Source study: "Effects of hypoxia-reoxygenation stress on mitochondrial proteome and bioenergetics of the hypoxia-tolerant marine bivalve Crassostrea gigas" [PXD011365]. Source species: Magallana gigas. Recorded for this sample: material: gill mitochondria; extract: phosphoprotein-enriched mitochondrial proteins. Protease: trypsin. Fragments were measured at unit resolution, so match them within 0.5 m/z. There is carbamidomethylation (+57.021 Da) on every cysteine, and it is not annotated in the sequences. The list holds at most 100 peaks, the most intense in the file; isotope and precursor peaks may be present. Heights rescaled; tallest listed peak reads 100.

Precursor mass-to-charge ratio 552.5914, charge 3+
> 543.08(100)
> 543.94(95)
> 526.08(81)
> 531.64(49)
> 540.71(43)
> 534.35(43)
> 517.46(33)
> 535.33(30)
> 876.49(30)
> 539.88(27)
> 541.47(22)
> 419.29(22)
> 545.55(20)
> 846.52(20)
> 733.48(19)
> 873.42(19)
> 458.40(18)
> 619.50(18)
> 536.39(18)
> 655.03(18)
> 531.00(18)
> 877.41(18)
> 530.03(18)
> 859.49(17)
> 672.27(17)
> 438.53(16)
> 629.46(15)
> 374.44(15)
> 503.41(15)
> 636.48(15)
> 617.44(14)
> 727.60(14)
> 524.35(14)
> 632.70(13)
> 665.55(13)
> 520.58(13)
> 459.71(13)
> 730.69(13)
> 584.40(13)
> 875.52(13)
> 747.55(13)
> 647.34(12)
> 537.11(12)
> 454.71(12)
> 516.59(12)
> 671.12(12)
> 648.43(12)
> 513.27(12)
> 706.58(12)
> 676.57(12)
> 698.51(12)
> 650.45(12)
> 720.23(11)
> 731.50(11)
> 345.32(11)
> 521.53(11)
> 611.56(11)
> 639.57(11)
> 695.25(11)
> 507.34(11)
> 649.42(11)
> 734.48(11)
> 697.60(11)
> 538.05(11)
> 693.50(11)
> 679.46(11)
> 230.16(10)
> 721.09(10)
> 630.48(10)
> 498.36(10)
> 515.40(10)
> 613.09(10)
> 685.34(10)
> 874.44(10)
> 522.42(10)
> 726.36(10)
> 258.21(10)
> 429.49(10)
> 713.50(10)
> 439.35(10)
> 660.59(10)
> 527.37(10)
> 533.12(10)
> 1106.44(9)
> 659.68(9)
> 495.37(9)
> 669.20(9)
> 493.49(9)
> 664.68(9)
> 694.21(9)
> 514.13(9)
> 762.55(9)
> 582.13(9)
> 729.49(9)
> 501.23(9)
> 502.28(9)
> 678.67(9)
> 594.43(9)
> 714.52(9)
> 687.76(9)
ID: IATLNAYDDEMANSK [0.90]
PTMs: none
Chemical formula: C69H110N18O27S
Theoretical neutral mass: 1654.7509 Da
Precursor error: +0.9 ppm
Explained intensity: 10%
Backbone bonds with an ion: 8 of 14
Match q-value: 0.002
Residues whose order the peaks leave open: I1-L4, N13-K15
Fragment annotation:
ion	m/z
a3	258.21
b7^2	374.44
y4	419.29
b5	513.27
b6	584.40
b11^2	619.50
y11^2	629.46
b12^2	655.03
y6	679.46
b7	747.55
b10	1106.44